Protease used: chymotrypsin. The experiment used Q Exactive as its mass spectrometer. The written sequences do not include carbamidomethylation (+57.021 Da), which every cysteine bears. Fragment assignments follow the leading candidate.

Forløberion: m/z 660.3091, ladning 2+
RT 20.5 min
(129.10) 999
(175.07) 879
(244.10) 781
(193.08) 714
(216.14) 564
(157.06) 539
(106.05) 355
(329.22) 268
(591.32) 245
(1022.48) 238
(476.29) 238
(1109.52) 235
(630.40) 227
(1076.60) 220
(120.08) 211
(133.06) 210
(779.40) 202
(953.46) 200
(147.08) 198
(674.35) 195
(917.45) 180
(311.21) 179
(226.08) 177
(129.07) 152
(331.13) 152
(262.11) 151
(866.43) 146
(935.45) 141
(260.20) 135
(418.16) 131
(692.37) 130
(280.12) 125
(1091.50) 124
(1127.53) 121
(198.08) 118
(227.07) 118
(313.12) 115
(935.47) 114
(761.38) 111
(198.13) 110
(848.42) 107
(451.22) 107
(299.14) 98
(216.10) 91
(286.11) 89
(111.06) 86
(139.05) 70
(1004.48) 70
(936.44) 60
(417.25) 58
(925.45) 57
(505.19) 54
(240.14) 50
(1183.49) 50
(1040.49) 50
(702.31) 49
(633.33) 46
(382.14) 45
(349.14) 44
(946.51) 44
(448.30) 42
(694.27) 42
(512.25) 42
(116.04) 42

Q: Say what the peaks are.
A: y1 106.05, imm. F 120.08, y2-H2O 175.07, y2 193.08, b2-H2O 198.13, b2 216.14, y3-H2O 262.11, y3 280.12, b3-H2O 311.21, b3 329.22, y4-H2O 349.14, a4 448.30, b4 476.29, b5 591.32, b6-H2O 674.35, b6 692.37, b7-H2O 761.38, b7 779.40, b8-H2O 848.42, b8 866.43, b9-H2O 935.45, b9-NH3 936.44, b9 953.46, b10-H2O 1022.48, b10 1040.49, b11-H2O 1109.52, b11 1127.53

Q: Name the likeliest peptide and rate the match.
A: SKIFDTSSSSSSS
Certainty: 99%
Could also be: none in contention

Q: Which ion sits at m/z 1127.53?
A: The ion at m/z 1127.53 is b11, corresponding to the first 11 residues (SKIFDTSSSSS), charge 1+.

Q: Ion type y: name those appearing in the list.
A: y1, y2 and y3.

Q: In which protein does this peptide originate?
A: AP2 domain class transcription factor (AP2D6, D5L0Z0), residues 6 to 18; number of other genes with the same peptide: 1.